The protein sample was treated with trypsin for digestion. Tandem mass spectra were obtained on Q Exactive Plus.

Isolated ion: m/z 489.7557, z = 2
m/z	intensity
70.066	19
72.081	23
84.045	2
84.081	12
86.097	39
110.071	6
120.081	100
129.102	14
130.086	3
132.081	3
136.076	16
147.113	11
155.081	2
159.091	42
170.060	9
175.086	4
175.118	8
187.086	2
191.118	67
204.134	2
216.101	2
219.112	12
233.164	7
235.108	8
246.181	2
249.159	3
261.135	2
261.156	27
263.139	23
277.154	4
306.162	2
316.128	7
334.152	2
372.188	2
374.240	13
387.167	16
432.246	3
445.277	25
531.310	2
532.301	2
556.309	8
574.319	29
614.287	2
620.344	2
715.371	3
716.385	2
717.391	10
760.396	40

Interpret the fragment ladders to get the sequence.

Neutral precursor mass: 977.497 Da, from m/z 489.7557 at charge 2+.

y ions, from the C-terminus, starting at water plus a proton (19.018):
y1 147.113: +128.095 = K
y2 204.134: +57.021 = G
y3 261.156: +57.022 = G
y4 374.240: +113.084 = L/I
y5 445.277: +71.037 = A
y6 574.319: +129.042 = E
y7 760.396: +186.077 = W
Step from the last y ion to MH+: 218.11 = a gap that could be A + F

What the steps support is [218.11]WEALGGK; they leave the rest open. Mass does not tell L from I, so L stands for either.

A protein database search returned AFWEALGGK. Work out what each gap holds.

The gap of 218.11 is AF, calculated 218.106.
Calculated mass 977.497 Da; observed 977.497 Da.

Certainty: 99%
Fragment matches: imm. E-18 at 84.045, imm. K-17 at 84.081, imm. L/I at 86.097, imm. F at 120.081, y1-18 at 129.102, y1-17 at 130.086, y1 at 147.113, imm. W at 159.091, a2 at 191.118, y2 at 204.134, b2 at 219.112, y3 at 261.156, int. WE at 316.128, y7-17^2 at 372.188, y4 at 374.240, int. WEA at 387.167, y5 at 445.277, y6-18 at 556.309, y6 at 574.319, y7 at 760.396